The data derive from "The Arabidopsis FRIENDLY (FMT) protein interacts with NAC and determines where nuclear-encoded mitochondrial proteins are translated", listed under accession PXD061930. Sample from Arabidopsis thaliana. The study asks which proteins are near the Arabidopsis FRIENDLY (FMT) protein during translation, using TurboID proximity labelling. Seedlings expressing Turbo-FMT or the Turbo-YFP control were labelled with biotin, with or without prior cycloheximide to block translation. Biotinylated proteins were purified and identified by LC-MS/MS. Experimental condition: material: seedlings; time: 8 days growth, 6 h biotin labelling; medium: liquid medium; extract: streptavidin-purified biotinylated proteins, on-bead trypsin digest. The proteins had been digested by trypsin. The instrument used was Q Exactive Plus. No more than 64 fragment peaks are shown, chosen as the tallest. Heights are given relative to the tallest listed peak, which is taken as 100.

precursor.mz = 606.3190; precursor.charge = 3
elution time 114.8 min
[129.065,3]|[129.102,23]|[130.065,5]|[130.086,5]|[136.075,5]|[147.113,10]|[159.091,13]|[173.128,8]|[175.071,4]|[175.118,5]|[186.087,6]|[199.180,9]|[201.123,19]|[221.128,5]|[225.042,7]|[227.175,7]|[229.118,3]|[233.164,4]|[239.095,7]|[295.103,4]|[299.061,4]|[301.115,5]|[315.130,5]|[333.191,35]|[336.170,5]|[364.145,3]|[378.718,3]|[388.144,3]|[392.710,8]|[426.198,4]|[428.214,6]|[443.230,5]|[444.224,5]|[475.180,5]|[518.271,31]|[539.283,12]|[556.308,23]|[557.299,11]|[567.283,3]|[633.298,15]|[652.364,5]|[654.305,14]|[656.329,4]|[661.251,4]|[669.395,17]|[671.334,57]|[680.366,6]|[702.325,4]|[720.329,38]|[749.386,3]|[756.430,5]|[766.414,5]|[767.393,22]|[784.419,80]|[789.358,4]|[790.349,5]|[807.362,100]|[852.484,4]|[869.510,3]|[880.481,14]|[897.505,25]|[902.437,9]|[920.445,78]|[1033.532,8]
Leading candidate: DLKAENLLLSSDGQWK (confidence 99%)
Mods: none; Molecular formula: C80H129N21O27; Intensity explained: 80%; Bond coverage: 10 of 15
Fragment ions: y1-H2O = 129.102, y1-NH3 = 130.086, y1 = 147.113, imm W = 159.091, internal SS = 175.071, internal GQ = 186.087, internal LL-CO = 199.180, a2 = 201.123, internal LL = 227.175, b2 = 229.118, internal DGQ = 301.115, internal AEN = 315.130, y2 = 333.191, b6 2+ = 336.170, internal SDGQ = 388.144, b7 2+ = 392.710, internal AENL = 428.214, y3-NH3 = 444.224, y4 = 518.271, b5-H2O = 539.283, y5 = 633.298, b6-NH3 = 654.305, b6 = 671.334, y6-H2O = 702.325, y6 = 720.329, b7-H2O = 766.414, b7-NH3 = 767.393, b7 = 784.419, y7-H2O = 789.358, y7 = 807.362, a8 = 869.510, b8-NH3 = 880.481, b8 = 897.505, y8-H2O = 902.437, y8 = 920.445, y9 = 1033.532